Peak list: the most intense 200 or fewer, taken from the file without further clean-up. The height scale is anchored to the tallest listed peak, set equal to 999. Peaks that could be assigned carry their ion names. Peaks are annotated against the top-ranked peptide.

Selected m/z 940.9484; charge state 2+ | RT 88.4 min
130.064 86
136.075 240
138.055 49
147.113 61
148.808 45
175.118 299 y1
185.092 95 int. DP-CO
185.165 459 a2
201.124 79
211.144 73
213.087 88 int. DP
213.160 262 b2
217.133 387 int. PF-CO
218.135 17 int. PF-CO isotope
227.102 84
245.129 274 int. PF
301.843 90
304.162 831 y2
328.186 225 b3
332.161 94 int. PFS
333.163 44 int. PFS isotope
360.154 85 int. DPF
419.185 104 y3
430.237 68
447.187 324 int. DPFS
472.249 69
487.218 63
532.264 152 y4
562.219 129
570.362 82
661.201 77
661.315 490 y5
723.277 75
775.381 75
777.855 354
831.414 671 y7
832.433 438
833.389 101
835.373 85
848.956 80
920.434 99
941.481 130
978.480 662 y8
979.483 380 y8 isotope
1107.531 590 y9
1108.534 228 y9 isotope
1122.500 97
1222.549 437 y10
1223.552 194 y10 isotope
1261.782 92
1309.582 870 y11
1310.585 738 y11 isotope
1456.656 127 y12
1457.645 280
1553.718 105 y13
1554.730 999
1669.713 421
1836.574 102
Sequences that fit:
  VLDPFSDEFGIELDER, probability 99%
Modifications: none
Intensity explained: 66%
Bonds covered: 13 of 15
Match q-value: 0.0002
Taxon: Sordaria macrospora
Neutral mass: 1879.882 Da
Termini: one end was not made by the enzyme
Order not shown by the fragments: V1-L2, G10-I11

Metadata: Source species: Sordaria macrospora. Proteins were digested with trypsin.